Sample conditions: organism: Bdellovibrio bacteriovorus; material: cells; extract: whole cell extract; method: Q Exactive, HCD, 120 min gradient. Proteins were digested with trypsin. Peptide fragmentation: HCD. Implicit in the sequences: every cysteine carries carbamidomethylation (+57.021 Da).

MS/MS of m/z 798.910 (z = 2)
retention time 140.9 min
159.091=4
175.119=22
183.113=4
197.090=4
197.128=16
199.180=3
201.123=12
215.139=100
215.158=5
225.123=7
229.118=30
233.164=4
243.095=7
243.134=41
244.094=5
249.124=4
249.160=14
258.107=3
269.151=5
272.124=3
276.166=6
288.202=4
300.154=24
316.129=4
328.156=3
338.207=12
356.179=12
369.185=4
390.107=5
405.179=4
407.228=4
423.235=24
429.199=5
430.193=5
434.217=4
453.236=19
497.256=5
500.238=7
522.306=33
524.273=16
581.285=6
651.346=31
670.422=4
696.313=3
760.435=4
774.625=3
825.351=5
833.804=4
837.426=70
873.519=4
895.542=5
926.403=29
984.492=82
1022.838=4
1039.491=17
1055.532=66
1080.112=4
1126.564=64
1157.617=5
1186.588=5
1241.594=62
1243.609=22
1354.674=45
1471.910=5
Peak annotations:
175.119: y1
276.166: y2
423.235: y3
522.306: y4
651.346: y5
837.426: y6
984.492: y7
1055.532: y8
1126.564: y9
1241.594: y10
1354.674: y11
243.134: b2
225.123: b2-H2O
338.207: b3-H2O
453.236: b4-H2O
524.273: b5-H2O
215.139: a2
201.123: int. LD-CO
229.118: int. LD
249.124: int. FT
258.107: int. DAA
300.154: int. LDA
316.129: int. WE
405.179: int. DAAF
159.091: Imm-W
Peptide candidates:
1. EILDAAFWEVFTR (near certain)
Molecular formula: C76H109N17O21
Calculated monoisotopic mass: 1595.7984 Da
Share of listed intensity explained: 75%
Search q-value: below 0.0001
Taxon: Bdellovibrio bacteriovorus
Measured neutral mass: 1595.805 Da
Order taken from the database: E1-I2